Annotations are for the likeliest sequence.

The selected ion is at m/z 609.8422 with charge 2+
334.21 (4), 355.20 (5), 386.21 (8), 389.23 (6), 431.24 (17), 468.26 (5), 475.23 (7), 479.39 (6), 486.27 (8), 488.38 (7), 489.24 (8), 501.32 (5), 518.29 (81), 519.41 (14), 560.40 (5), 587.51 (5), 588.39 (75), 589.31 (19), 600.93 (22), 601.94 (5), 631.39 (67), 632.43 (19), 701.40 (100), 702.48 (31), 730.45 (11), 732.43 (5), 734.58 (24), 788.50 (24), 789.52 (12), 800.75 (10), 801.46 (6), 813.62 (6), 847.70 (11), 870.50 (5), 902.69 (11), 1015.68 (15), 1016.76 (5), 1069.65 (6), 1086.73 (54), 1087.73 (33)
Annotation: 431.24 y4, 518.29 y5 +S, 631.39 y6 +L, 730.45 y7 +V, 489.24 b4, 588.39 b5 +V, 701.40 b6 +L, 788.50 b7 +S, 902.69 b8 +N, 1015.68 b9 +L, 1086.73 b10 +A, 501.32 y5-NH3, 1069.65 b10-NH3, 560.40 a5, 600.93 parent-H2O(2+), 519.41 y5 13C, 589.31 b5 13C, 632.43 y6 13C, 702.48 b6 13C, 789.52 b7 13C, 1016.76 b9 13C, 1087.73 b10 13C
First choice: LIDFVLSNLAN (prob. 99%)
PTMs: none
Formula: C56H91N13O17
Bonds covered: 7 of 10
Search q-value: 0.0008
Protein: Glucose-1-phosphate adenylyltransferase (glgC, U1GBX8)
Species: Cutibacterium granulosum
Measured neutral mass: 1217.670 Da
Peptide ends: one end was not made by the enzyme

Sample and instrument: Source organism: Cutibacterium granulosum DSM 20700. For digestion, trypsin was used. Fragmentation by CID; spectra measured on Orbitrap Fusion Lumos. Fragments were measured at unit resolution, so match them within 0.5 m/z.